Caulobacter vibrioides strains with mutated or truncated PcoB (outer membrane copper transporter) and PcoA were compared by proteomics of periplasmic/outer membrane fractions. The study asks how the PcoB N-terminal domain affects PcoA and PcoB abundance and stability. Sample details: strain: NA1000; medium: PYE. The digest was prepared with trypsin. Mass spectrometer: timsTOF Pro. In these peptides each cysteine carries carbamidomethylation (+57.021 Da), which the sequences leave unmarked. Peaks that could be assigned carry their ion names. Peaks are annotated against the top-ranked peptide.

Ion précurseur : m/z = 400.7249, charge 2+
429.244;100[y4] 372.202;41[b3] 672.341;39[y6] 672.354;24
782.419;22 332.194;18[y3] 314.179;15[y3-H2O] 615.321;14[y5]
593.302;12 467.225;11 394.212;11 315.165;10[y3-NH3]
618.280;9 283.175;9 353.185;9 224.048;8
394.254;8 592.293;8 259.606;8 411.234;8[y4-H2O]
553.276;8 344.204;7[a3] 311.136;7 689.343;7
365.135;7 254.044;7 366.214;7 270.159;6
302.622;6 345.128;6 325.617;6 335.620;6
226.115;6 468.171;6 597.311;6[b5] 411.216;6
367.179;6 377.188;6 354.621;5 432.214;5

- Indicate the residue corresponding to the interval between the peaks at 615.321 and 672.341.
  The distance between the peaks is 57.020, which fits the residue mass of glycine (G), 57.021.

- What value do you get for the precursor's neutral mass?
  The calculation (m/z − 1.00728) × 2 returns 799.435 Da.

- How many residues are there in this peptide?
  Its length is 7 residues.

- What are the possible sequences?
  KGWPQGK
Chance of being right: 99%
Alternative assignments: none

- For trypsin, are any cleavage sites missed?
  The missed-cleavage count is 1, with no cut after K1.

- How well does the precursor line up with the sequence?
  A theoretical m/z of 400.7243 puts the error at +1.5 ppm.

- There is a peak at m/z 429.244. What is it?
  What appears at m/z 429.244 is y4, namely the last 4 residues (PQGK), charge 1+.